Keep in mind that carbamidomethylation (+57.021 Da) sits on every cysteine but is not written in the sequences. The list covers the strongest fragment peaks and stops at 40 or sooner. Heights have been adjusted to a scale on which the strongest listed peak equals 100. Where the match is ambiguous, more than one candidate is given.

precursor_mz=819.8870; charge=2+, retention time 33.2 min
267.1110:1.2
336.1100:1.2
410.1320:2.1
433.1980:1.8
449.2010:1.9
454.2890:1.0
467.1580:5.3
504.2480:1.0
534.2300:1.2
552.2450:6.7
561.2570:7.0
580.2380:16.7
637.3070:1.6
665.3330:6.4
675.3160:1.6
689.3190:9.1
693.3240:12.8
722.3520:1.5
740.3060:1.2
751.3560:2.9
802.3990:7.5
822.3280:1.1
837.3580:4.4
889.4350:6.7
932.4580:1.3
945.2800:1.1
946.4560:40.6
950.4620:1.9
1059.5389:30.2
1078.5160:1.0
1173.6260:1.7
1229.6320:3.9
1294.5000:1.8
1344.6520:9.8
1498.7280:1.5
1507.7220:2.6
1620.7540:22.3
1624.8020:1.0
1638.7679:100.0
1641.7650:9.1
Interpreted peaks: 267.1110 is a2+, 410.1320 is b3+, 433.1980 is y3+, 449.2010 is int. YDGI, 467.1580 is b4+, 504.2480 is y4+, 552.2450 is a5+, 561.2570 is y5+, 580.2380 is b5+, 675.3160 is b6-H2O+, 689.3190 is y6+, 693.3240 is b6+, 802.3990 is y7+, 889.4350 is y8+, 932.4580 is b9-H2O+, 946.4560 is y9+, 950.4620 is b9+, 1059.5389 is y10+, 1078.5160 is b10+, 1229.6320 is y12+, 1344.6520 is y13+, 1507.7220 is y14+, 1638.7679 is precursor+
Proposed sequence: MYDGILGSLQGAEER
Estimated probability: 0.99
Chemical formula: C69H111N19O25S
Calculated mass: 1637.7719 Da
Mass error: -7.6 ppm
Bond coverage: 12 of 14
Organism: Periconia digitata

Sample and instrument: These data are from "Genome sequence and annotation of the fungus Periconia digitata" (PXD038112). This sample is of Periconia digitata origin. Conditions of this sample: strain: Y3 (CNCM I-4278); material: mycelium. Enzyme: trypsin. MS instrument: timsTOF Pro.